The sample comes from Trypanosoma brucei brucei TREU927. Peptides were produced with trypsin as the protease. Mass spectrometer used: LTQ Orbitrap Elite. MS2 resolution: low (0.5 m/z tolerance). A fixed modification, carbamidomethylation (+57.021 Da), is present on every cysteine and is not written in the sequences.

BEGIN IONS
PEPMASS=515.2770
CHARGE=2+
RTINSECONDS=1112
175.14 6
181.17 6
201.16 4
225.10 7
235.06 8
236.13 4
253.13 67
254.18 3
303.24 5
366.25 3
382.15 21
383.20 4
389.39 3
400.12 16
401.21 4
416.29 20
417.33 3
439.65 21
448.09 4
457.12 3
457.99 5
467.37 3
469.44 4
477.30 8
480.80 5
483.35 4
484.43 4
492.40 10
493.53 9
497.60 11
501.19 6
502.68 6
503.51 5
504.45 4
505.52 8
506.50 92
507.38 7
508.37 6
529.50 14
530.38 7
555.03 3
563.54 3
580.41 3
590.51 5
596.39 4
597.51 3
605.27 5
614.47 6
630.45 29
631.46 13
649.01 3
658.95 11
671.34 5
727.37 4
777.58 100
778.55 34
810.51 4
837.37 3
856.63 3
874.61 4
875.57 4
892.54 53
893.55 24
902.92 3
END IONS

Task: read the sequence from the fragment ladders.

From precursor m/z 515.2770 and charge 2+, the neutral mass comes to 1028.539 Da.

Reading the y ions from the C-terminus, with water plus a proton (19.018) as the start:
y1 175.14: +156.12 = R
y2 303.24: +128.10 = K/Q
y3 416.29: +113.05 = L/I
y4 529.50: +113.21 = L/I
y5 630.45: +100.95 = T
y6 777.58: +147.13 = F
y7 892.54: +114.96 = D
From the final y ion to the whole peptide (MH+): 137.01 = H

Here is the b series, read from the N-terminus and starting from a proton (1.007):
b2 253.13: +252.12 = a gap that may be D + H (this step gives no order)
b3 400.12: +146.99 = F
b4 501.19: +101.07 = T
b5 614.47: +113.28 = L/I
b6 727.37: +112.90 = L/I
Taking water and the last b ion from MH+ leaves 284.17 = a gap that may be F + H, or H + M(+15.99), or K/Q + R (this step gives no order)

For the matched peptide, HDFTILQR, the calculated mass is 1028.540 Da. The masses do not tell L from I or K from Q, so that choice is not read from the ladders.

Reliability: confident
Identified fragments:
m/z 175.14: y1
m/z 225.10: a2
m/z 235.06: b2-H2O
m/z 253.13: b2
m/z 303.24: y2
m/z 382.15: b3-H2O
m/z 400.12: b3
m/z 401.21: b3 isotope
m/z 416.29: y3
m/z 417.33: y3 isotope
m/z 501.19: b4
m/z 506.50: precursor-H2O 2+
m/z 529.50: y4
m/z 530.38: y4 isotope
m/z 596.39: b5-H2O
m/z 614.47: b5
m/z 630.45: y5
m/z 631.46: y5 isotope
m/z 727.37: b6
m/z 777.58: y6
m/z 778.55: y6 isotope
m/z 837.37: b7-H2O
m/z 874.61: y7-H2O
m/z 892.54: y7
m/z 893.55: y7 isotope